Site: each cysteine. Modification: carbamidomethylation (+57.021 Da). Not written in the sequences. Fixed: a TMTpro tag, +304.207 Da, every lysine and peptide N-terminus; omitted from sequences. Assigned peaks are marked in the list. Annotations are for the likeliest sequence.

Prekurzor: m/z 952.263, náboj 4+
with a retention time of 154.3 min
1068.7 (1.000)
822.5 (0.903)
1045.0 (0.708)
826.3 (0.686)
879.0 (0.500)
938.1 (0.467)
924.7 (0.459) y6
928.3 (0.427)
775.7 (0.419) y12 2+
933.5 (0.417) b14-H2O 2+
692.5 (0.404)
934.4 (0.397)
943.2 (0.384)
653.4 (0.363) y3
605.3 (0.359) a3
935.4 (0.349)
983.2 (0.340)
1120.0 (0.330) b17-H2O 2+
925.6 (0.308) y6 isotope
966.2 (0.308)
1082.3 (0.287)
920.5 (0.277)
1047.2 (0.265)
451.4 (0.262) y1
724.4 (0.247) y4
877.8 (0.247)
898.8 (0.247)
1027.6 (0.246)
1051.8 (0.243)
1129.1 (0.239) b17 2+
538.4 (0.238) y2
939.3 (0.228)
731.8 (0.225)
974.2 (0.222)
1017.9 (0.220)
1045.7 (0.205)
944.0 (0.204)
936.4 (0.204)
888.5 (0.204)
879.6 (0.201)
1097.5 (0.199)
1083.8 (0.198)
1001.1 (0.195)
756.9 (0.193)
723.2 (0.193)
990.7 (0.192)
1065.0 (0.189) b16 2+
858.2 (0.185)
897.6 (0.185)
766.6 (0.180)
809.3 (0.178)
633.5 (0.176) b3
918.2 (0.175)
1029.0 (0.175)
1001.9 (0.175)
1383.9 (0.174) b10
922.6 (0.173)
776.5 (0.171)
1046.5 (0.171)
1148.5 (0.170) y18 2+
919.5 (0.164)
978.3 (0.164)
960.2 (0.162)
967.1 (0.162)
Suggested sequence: NLTPVLDNLVQMIQDEESPLQSLSLADSK
ID confidence: 90%
Chemical formula: C153[13C]14H279N37[15N]4O56S | Monoisotopic mass: 3805.0316 Da | Matched intensity: 23% | Bond coverage: 10 of 28 | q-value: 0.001 | Protein: F-actin-uncapping protein LRRC16A (CARMIL1, Q5VZK9) | Residues: 527-555 | Protein's organism: Homo sapiens

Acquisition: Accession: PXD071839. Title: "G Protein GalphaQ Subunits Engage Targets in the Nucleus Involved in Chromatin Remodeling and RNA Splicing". The sample originates from Homo sapiens. Conditions of this sample: strain: HEK293A; material: cells; extract: streptavidin pulldown of biotinylated proteins; multiplexed conditions: Galphaq(Q209L)-TurboID, Galphaq(wild type)-TurboID, TurboID-CaaX control. The peptides come from proteins digested with trypsin. Instrument and fragmentation method: Orbitrap Fusion, CID. Fragments were measured at unit resolution, so match them within 0.5 m/z.